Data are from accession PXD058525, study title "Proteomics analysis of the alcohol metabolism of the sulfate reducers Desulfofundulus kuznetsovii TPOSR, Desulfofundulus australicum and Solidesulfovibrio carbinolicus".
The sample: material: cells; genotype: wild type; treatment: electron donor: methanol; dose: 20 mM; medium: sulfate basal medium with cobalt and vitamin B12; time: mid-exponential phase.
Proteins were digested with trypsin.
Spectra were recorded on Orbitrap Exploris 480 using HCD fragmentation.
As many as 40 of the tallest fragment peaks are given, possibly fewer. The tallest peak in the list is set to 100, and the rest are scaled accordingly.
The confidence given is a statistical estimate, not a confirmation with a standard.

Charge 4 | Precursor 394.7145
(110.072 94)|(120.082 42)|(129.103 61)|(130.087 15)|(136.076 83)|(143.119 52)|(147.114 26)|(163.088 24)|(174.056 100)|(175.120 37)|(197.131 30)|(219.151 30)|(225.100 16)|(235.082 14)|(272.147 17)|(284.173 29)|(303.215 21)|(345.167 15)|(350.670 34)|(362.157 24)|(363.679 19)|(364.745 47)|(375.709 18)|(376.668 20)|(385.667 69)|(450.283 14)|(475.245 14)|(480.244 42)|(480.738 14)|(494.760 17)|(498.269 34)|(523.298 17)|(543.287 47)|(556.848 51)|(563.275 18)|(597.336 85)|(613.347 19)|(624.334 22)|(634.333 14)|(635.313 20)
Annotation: 175.120 = y1 +R, 303.215 = y2 +K, 450.283 = y3 +F, 613.347 = y4 +Y, 375.709 = y5++ +H, 494.760 = y7++ +HT, 225.100 = b2 +SH, 362.157 = b3 +H, 475.245 = b4 +L, 110.072 = Imm-H, 120.082 = Imm-F, 136.076 = Imm-Y
Ranked matches:
#1 SHHLLHTHYFKR: 99%
PTMs: none | Error: +4.5 ppm | Share of listed intensity explained: 29% | Bond coverage: 9 of 11 | From protein: NADH:ubiquinone oxidoreductase (C3Y92_00840, A0A4V0YQC9) | Protein positions: 571-582 | Residues the ladder does not order: S1-H2, H6-T7